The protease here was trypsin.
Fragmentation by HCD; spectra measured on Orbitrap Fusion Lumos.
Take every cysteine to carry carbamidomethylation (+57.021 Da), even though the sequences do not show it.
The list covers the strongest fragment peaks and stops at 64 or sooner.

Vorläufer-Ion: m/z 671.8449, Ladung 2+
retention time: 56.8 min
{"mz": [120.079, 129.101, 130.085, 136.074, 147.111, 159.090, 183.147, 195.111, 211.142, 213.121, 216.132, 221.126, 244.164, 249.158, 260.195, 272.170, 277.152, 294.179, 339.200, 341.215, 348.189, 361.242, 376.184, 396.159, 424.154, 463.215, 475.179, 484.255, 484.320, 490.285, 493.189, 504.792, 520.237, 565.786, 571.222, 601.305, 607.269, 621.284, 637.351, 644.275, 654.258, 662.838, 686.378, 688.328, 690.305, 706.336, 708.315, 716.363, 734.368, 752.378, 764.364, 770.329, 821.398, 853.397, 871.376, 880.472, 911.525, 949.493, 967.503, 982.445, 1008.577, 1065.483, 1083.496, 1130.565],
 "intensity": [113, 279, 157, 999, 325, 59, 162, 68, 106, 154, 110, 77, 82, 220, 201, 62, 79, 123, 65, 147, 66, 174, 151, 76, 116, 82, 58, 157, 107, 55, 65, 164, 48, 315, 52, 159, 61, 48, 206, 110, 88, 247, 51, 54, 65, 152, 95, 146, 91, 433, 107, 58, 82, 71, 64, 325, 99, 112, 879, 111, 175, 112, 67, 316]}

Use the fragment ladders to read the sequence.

Charge 2+ and m/z 671.8449 put the neutral mass of the precursor at 1341.675 Da.

y ions: C-terminus first, starting mass water plus a proton (19.018):
y1 147.111: +128.093 = K
y2 260.195: +113.084 = L/I
y3 361.242: +101.047 = T
y4 490.285: +129.043 = E
y5 637.351: +147.066 = F
y6 752.378: +115.027 = D
y7 880.472: +128.094 = K
y8 967.503: +87.031 = S
y9 1130.565: +163.062 = Y
From the final y ion to the whole peptide (MH+): 212.12 = residues not identified by this step

b series, read from the N-terminus, beginning at a proton (1.007):
b 213.121: +212.114 = residues not identified by this step
b 376.184: +163.063 = Y
b 463.215: +87.031 = S
b 706.336: +243.121 = a mass that would fit D + K, or R + S
b 853.397: +147.061 = F
b 982.445: +129.048 = E
b 1083.496: +101.051 = T
From the final b ion to the whole peptide (MH+ minus water): 241.18 = a mass that would fit K + L/I

Result: [212.114]YSKDFETLK, incomplete where a mass is shown. L is written for L/I.

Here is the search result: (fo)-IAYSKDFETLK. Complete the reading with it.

(fo)-IA weighs 212.116, for the gap of 212.114.
Calculated mass 1341.682 Da; observed 1341.675 Da.

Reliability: fairly confident
Fragment matches: 147.111: y1, 260.195: y2, 361.242: y3, 490.285: y4, 637.351: y5, 752.378: y6, 880.472: y7, 967.503: y8, 484.255: y8++, 1130.565: y9, 565.786: y9++, 601.305: y10++, 213.121: b2, 376.184: b3, 463.215: b4, 706.336: b6, 853.397: b7, 982.445: b8, 1083.496: b9, 129.101: y1-H2O, 130.085: y1-NH3, 734.368: y6-H2O, 949.493: y8-H2O, 195.111: b2-H2O, 688.328: b6-H2O, 1065.483: b9-H2O, 348.189: a3, 662.838: precursor-H2O++, 216.132: SK internal, 493.189: DFET internal, 520.237: KDFE internal, 120.079: immonium F, 136.074: immonium Y